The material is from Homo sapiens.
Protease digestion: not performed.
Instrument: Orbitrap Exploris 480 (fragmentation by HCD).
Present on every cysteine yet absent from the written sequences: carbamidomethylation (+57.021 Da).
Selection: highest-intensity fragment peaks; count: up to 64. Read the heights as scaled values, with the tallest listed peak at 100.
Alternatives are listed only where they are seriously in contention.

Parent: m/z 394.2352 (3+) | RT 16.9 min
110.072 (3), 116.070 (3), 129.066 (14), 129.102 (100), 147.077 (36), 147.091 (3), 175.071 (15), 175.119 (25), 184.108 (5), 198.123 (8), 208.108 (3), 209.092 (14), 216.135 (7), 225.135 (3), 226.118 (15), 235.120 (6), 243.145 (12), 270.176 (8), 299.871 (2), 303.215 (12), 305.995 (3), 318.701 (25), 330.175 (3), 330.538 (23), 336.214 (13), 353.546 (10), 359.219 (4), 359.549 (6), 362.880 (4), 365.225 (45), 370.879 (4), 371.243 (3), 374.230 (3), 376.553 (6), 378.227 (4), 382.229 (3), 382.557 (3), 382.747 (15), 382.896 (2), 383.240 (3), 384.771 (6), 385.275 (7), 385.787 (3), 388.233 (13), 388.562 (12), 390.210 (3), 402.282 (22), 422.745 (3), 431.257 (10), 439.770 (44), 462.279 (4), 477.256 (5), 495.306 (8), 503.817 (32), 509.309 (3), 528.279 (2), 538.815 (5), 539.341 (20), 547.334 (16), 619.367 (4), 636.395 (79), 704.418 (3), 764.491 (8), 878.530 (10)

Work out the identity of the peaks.
175.119 y1
303.215 y2
402.282 y3
539.341 y4
270.176 y4++
636.395 y5
318.701 y5++
764.491 y6
382.747 y6++
878.530 y7
439.770 y7++
503.817 y8++
336.214 y8+++
547.334 y9++
365.225 y9+++
175.071 b2
390.210 b7++
619.367 y5-NH3
374.230 y6-NH3++
431.257 y7-NH3++
495.306 y8-NH3++
538.815 y9-NH3++
528.279 b5-NH3
147.077 a2
388.233 p-H2O+++
388.562 p-NH3+++
198.123 SK-H2O internal
216.135 SK internal
235.120 PH internal
243.145 KN internal
330.175 SKN internal
371.243 KNK internal
462.279 KPHV internal
477.256 NKPH internal
110.072 imm H

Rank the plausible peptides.
SSKNKPHVKR
How sure: firm, 99%